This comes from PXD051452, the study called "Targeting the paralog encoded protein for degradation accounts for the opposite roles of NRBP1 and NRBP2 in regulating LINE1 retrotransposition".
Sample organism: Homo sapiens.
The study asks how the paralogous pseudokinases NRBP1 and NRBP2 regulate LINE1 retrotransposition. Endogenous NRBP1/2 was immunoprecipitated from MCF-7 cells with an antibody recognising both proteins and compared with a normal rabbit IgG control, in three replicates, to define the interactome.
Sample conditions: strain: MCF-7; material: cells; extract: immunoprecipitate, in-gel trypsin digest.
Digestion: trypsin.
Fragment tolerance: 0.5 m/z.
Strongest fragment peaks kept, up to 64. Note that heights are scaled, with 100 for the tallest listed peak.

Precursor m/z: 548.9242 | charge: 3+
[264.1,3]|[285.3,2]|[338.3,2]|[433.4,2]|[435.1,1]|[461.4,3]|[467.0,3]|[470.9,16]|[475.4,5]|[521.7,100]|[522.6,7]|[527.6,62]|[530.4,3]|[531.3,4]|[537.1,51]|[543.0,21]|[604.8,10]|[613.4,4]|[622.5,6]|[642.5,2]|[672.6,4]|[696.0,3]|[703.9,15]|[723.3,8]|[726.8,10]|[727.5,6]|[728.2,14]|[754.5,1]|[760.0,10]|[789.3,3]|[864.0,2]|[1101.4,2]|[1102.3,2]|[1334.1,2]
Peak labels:
264.1 → y4++
285.3 → y2-H2O
338.3 → b3
527.6 → y4
543.0 → p-H2O+++
604.8 → y10++
613.4 → a6
703.9 → y12++
726.8 → b13-H2O++
728.2 → b7
789.3 → y6
1101.4 → b10-NH3
1102.3 → b10-NH3 isotope
Match: HTVVGM[Oxidation]SQM[Oxidation]DSHKR (prob. 99%)
Mods: oxidation on M6 and oxidation on M9; Theoretical neutral mass: 1643.7508 Da; Precursor error: -0.0 ppm; Matched intensity: 39%; Neutral mass: 1643.751 Da